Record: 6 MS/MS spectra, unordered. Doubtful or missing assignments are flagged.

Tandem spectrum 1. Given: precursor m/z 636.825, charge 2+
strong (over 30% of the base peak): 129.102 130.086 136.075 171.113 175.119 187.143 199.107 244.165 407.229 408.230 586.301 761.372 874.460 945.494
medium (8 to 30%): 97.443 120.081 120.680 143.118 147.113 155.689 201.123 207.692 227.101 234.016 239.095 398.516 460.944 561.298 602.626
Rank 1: TPEALEAVS[+27.9949]TAR (65%); or TPEALEAVST[+27.9949]AR (20%)
Marked peaks, taking the likeliest candidate: 175.12 = y1, 561.30 = y5, 761.37 = y7, 874.46 = y8, 945.49 = y9, 586.30 = y11²⁺, 199.11 = b2, 171.11 = a2

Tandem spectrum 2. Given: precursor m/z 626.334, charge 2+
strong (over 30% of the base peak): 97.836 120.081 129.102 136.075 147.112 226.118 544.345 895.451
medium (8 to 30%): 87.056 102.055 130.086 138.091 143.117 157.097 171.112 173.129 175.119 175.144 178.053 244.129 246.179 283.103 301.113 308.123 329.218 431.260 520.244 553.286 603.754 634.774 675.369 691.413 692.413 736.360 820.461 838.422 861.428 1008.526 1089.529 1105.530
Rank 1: [+27.9949]-KSLGYATQEVK (70%); or K[+27.9949]SLGYATQEVK (15%); or KS[+27.9949]LGYATQEVK (5%)
Marked peaks, taking the likeliest candidate: 147.11 = y1, 246.18 = y2, 675.37 = y6, 838.42 = y7, 895.45 = y8, 1008.53 = y9, 157.10 = b1, 244.13 = b2, 553.29 = b10²⁺, 130.09 = y1-NH3, 226.12 = b2-H2O, 129.10 = a1, 329.22 = a3, 143.12 = internal LG-CO, 171.11 = internal LG, 102.06 = imm E, 136.08 = imm Y

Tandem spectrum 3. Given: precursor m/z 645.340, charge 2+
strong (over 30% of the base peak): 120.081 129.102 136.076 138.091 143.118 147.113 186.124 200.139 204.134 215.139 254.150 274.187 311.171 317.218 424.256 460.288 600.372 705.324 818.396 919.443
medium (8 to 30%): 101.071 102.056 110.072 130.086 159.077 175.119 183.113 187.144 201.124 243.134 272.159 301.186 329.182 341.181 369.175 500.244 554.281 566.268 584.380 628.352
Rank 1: ISAVTLS[+27.9949]GSGDVR (45%); or ISAVTLSGS[+27.9949]GDVR (45%)
From protein: Putative auto-transporter adhesin, head GIN domain (SAMN05444388_115106, A0A1M5V383)
Residues: 110-122
Marked peaks, taking the likeliest candidate: 175.12 = y1, 274.19 = y2, 705.32 = y7, 818.40 = y8, 919.44 = y9, 201.12 = b2, 272.16 = b3, 183.11 = b2-H2O, 254.15 = b3-H2O

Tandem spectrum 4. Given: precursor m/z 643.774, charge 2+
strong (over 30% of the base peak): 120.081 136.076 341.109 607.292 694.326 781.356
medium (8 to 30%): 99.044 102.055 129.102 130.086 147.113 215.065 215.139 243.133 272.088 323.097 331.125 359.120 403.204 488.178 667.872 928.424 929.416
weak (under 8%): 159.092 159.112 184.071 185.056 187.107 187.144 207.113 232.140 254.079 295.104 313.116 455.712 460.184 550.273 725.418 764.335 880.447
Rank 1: [+27.9949]-EGGSFSSGFGNGR (90%)
Modified residues: formylation on the N-terminus
Theoretical neutral mass: 1285.5323 Da
Intensity explained: 68%
Backbone bonds with an ion: 9 of 12
From protein: TonB-dependent Receptor Plug Domain (SAMN05444388_10978, A0A1M5S0F2)
Residues: 241-253
Marked peaks: 232.14 = y2, 403.20 = y4, 550.27 = y5, 607.29 = y6, 694.33 = y7, 781.36 = y8, 928.42 = y9, 215.07 = b2, 272.09 = b3, 359.12 = b4, 764.34 = y8-NH3, 455.71 = y9-H2O²⁺, 254.08 = b3-H2O, 341.11 = b4-H2O, 488.18 = b5-H2O, 331.13 = a4, 102.06 = imm E, 120.08 = imm F

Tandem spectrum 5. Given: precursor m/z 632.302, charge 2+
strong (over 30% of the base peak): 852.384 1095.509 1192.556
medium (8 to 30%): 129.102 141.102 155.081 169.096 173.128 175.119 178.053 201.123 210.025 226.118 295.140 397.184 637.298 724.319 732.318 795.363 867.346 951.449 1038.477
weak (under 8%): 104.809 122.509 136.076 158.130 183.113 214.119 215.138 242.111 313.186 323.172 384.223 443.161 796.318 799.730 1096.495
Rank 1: APGSVGASSYPS[+27.9949]R (40%); or APGSVGASS[+27.9949]YPSR (40%); or APGSVGAS[+27.9949]SYPSR (5%)
From protein: Large ribosomal subunit protein uL3 (rplC, A5FMY1)
Residues: 142-154
Marked peaks, taking the likeliest candidate: 175.12 = y1, 637.30 = y5, 724.32 = y6, 795.36 = y7, 852.38 = y8, 951.45 = y9, 1038.48 = y10, 1095.51 = y11, 1192.56 = y12, 169.10 = b2, 226.12 = b3, 295.14 = b4-H2O, 141.10 = a2, 155.08 = internal PG, 242.11 = internal PGS, 136.08 = imm Y

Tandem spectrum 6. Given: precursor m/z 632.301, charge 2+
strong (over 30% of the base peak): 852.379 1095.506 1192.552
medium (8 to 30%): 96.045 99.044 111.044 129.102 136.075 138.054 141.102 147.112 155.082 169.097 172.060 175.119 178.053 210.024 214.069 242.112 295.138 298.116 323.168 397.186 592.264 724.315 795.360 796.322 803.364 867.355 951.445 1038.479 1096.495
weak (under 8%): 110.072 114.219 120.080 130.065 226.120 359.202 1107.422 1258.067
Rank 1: APGSVGAS[+27.9949]SYPSR (50%); or APGSVGASS[+27.9949]YPSR (40%)
From protein: Large ribosomal subunit protein uL3 (rplC, A5FMY1)
Residues: 142-154
Marked peaks, taking the likeliest candidate: 175.12 = y1, 359.20 = y3, 724.32 = y6, 795.36 = y7, 852.38 = y8, 951.45 = y9, 1038.48 = y10, 1095.51 = y11, 1192.55 = y12, 169.10 = b2, 226.12 = b3, 592.26 = y5-NH3, 295.14 = b4-H2O, 141.10 = a2, 155.08 = internal PG, 242.11 = internal PGS, 136.08 = imm Y

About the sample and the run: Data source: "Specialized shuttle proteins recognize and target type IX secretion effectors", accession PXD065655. Source species: Flavobacterium johnsoniae. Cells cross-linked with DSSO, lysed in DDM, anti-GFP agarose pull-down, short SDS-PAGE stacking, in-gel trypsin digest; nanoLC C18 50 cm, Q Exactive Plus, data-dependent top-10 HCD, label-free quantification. Digested with trypsin. The data come from Q Exactive Plus. Multiply charged fragments may be listed at their singly charged m/z, since the data were charge-deconvoluted.